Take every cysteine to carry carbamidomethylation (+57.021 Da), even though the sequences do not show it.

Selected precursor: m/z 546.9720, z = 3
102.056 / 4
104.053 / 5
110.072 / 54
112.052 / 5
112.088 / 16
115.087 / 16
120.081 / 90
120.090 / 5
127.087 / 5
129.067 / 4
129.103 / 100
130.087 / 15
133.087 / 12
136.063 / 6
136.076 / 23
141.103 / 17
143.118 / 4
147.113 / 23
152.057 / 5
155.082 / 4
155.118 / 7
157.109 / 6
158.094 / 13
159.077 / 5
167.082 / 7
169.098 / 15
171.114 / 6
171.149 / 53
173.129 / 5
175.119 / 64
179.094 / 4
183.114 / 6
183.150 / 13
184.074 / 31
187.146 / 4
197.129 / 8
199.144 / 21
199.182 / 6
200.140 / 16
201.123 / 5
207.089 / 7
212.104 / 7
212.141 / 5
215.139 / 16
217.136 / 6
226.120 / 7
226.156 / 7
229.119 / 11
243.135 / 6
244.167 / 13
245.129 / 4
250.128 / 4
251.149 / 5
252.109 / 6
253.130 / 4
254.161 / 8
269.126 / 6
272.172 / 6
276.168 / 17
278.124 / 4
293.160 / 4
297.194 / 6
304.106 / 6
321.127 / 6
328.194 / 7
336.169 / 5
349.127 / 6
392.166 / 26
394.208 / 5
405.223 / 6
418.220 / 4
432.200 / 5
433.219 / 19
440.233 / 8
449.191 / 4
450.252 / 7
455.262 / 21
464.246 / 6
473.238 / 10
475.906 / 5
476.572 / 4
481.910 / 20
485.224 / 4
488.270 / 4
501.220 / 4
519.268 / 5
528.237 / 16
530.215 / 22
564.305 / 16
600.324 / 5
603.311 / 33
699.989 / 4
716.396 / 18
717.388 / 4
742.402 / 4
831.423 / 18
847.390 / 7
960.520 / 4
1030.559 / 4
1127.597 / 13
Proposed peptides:
- VVEIAPAKDLPTETR [99%]
Calculated mass: 1637.8988 Da
Mass error: -2.8 ppm
Bond coverage: 8 of 14
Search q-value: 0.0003
Measured neutral mass: 1637.894 Da
Assignments:
  175.12 y1
  171.15 a2
  603.31 y5
  199.14 b2
  716.40 y6
  831.42 y7
  276.17 y2
  564.31 y10^2
  112.09 imm. R-17
  1127.60 y10
  158.09 y1-17
  157.11 y1-18
  297.19 int(PAK)
  102.06 imm. E
  1030.56 y9

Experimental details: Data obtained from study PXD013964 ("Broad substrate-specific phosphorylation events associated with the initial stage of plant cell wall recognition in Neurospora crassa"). Species of origin: Neurospora crassa. Experimental condition: strain: FGSC 2489; genotype: wild type; medium: Vogel's salts, pre-grown on 2% sucrose; treatment: cellobiose; dose: 0.5%; time: 2 minute; extract: IMAC phosphopeptide enrichment. Cleavage enzyme: trypsin. Run on Q Exactive.